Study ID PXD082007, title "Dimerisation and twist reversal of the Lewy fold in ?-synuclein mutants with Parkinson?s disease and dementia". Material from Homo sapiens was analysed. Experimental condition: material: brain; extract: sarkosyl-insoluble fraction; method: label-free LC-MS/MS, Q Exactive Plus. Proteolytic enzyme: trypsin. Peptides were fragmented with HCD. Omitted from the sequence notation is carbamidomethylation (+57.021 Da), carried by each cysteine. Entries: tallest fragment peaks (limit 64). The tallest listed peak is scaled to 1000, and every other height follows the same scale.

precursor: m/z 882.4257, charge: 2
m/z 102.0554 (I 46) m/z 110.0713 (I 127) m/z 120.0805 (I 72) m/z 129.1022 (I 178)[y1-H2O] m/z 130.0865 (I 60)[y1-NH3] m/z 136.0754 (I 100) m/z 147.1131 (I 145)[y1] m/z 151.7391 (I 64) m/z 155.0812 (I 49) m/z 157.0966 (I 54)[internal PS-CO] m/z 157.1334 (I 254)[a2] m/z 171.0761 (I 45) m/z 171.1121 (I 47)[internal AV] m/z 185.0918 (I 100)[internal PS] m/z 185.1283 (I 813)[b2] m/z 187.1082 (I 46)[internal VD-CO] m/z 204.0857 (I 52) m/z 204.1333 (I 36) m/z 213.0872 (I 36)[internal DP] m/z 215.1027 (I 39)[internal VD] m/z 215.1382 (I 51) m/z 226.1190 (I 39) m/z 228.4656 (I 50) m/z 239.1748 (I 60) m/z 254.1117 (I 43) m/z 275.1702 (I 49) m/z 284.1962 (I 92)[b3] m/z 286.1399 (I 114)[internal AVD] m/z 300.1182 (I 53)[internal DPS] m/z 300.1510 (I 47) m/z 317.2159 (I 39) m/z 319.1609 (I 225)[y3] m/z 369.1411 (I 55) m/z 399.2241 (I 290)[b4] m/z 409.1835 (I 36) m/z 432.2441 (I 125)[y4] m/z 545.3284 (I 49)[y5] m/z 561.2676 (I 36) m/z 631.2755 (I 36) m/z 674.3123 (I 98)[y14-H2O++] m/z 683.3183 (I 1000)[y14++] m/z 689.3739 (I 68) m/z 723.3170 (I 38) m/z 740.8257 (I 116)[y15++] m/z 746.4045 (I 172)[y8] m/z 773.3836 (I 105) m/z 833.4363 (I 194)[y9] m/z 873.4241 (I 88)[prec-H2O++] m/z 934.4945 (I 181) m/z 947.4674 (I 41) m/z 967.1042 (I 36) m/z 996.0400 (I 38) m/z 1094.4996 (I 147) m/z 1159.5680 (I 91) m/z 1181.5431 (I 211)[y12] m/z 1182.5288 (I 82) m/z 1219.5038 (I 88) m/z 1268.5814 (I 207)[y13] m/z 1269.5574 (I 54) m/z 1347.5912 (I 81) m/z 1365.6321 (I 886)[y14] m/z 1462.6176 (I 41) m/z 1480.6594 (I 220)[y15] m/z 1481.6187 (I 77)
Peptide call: LAVDPSSCTSGGSLLGDK (confidence 99%)
Modified residues: only the fixed ones
Mass error: -2.2 ppm
Explained intensity: 72%
Cleavages seen: 11 of 17
Taxon: Homo sapiens
Termini: one end was not made by the enzyme